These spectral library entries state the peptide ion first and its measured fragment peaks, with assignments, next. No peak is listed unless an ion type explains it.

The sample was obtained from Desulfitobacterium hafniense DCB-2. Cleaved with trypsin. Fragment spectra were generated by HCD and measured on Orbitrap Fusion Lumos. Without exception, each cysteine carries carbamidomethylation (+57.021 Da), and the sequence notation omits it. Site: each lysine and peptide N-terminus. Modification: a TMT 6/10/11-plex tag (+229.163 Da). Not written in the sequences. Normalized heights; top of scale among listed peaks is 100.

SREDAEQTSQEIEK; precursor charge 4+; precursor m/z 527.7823
(101.072,8) Q immonium
(102.056,9) E immonium
(230.172,14) cleaved tag
(244.160,6) y2-H2O++
(359.194,28) b4++
(376.280,48) y1+
(394.713,10) b5++
(459.235,34) b6++
(487.313,15) y2-H2O+
(505.323,100) y2+
(523.265,40) b7++
(564.784,21) b8-H2O++
(573.789,21) b8++
(608.300,26) b9-H2O++
(617.307,19) b9++
(618.409,30) y3+
(672.330,12) b10-H2O++
(681.335,25) b10++
(700.354,6) b4-NH3+
(717.381,7) b4+
(737.346,5) b11-NH3++
(745.857,18) b11++
(746.359,19) b11++ isotope
(747.453,13) y4+
(917.462,8) b6+
(1045.521,5) b7+
Assignment confidence: 99%

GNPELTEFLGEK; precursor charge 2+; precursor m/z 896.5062
(199.109,6) internal PE-CO
(227.104,15) internal PE
(230.172,100) cleaved tag
(259.198,11) a1+
(287.194,28) b1+
(340.189,12) internal PEL
(373.243,42) a2+
(376.279,40) y1+
(401.238,68) b2+
(498.291,8) b3+
(505.322,13) y2+
(562.344,50) y3+
(599.340,27) a4+
(627.335,62) b4+
(675.429,25) y4+
(712.425,14) a5+
(740.420,32) b5+
(822.499,32) y5+
(823.457,7) b6-H2O+
(841.468,21) b6+
(933.531,5) y6-H2O+
(942.517,10) a7+
(951.541,17) y6+
(952.501,9) b7-H2O+
(970.511,39) b7+
(1052.590,30) y7+
(1089.586,14) a8+
(1117.581,33) b8+
(1165.675,17) y8+
(1230.665,13) b9+
(1287.686,8) b10+
(1391.771,22) y10+
(1416.728,6) b11+
Assignment confidence: 99%

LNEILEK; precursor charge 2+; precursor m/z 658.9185
(230.172,100) cleaved tag
(244.095,8) internal NE
(315.262,22) a1+
(343.257,25) b1+
(357.180,7) internal NEI
(376.279,34) y1+
(429.306,5) a2+
(457.301,18) b2+
(487.312,3) y2-H2O+
(505.323,24) y2+
(558.350,24) a3+
(586.345,63) b3+
(618.408,34) y3+
(649.913,4) precursor-H2O++
(650.406,10) precursor-NH3++
(671.435,12) a4+
(699.430,38) b4+
(731.493,20) y4+
(784.519,3) a5+
(812.515,25) b5+
(842.525,4) y5-H2O+
(860.536,10) y5+
(913.563,4) a6+
(941.558,22) b6+
(957.554,4) y6-NH3+
(974.580,31) y6+
Assignment confidence: 99%

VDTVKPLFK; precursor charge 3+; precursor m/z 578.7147
(230.172,100) cleaved tag
(301.247,15) a1+
(329.242,15) b1+
(376.280,22) y1+
(444.271,40) b2+
(501.329,27) b5++
(523.350,20) y2+
(545.320,16) b3+
(545.879,10) y5++
(606.399,6) b7++
(606.901,6) b7++ isotope
(616.394,5) a4+
(636.436,6) y3+
(644.389,12) b4+
(645.939,14) y7++
(646.440,16) y7++ isotope
(703.453,7) y8++
(703.954,9) y8++ isotope
(704.456,9) y8++ 2nd isotope
(733.489,55) y4+
Assignment confidence: 99%

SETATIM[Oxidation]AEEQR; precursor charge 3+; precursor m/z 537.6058
(158.094,10) y1-NH3+
(175.121,36) y1+
(230.173,13) cleaved tag
(286.155,21) y2-NH3+
(303.181,72) y2+
(317.207,13) b1+
(418.256,12) a2+
(432.226,41) y3+
(446.251,52) b2+
(519.305,14) a3+
(529.289,23) b3-H2O+
(547.300,82) b3+
(561.270,41) y4+
(590.343,22) a4+
(600.327,10) b4-H2O+
(618.338,100) b4+
(632.308,98) y5+
(691.392,19) a5+
(701.376,80) b5-H2O+
(715.346,94) y6-CH4SO+
(719.387,91) b5+
(779.345,35) y6+
(814.462,9) b6-H2O+
(828.432,15) y7-CH4SO+
(832.472,12) b6+
Assignment confidence: 99%